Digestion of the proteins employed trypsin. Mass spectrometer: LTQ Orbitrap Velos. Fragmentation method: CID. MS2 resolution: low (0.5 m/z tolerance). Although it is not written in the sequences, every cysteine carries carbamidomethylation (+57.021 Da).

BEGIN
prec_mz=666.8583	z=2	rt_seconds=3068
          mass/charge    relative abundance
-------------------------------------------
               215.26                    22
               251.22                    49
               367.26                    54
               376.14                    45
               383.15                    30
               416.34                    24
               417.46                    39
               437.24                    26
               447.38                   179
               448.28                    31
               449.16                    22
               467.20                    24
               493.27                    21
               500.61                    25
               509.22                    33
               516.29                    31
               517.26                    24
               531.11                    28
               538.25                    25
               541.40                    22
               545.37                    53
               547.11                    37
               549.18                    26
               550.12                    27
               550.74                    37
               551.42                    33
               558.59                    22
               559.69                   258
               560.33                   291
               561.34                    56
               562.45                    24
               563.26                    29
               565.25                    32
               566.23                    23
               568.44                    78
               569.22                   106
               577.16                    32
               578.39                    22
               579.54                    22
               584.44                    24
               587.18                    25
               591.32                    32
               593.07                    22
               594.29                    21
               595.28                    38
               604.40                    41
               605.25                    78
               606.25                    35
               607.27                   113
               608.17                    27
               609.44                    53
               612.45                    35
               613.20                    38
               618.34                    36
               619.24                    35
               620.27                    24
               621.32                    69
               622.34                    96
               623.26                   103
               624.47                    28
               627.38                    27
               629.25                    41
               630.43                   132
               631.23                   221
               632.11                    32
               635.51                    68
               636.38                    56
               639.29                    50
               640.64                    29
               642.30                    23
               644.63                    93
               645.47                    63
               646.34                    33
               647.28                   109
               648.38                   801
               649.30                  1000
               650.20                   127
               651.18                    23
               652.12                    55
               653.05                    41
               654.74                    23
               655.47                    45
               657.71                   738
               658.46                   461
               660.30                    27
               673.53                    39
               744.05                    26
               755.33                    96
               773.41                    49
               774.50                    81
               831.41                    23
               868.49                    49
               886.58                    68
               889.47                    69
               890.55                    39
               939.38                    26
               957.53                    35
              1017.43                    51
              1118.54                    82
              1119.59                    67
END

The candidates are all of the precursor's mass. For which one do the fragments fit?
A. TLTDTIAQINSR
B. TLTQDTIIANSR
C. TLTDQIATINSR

B = TLTQDTIIANSR. Matched ions (b and y): 8 for A, 15 for B and 8 for C.

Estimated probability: 99%
Peaks accounted for: y4 (447.38) | y5 (560.33) | y6 (673.53) | y7 (774.50) | y8 (889.47) | y10 (1118.54) | y10^2+ (559.69) | b2 (215.26) | b6 (660.30) | b7 (773.41) | b8 (886.58) | b9 (957.53) | y6-H2O (655.47) | b5-H2O (541.40) | b7-H2O (755.33) | b8-H2O (868.49) | a4 (416.34) | parent-H2O^2+ (657.71) | y4 M+1 (448.28) | y5 M+1 (561.34) | y8 M+1 (890.55) | y10 M+1 (1119.59)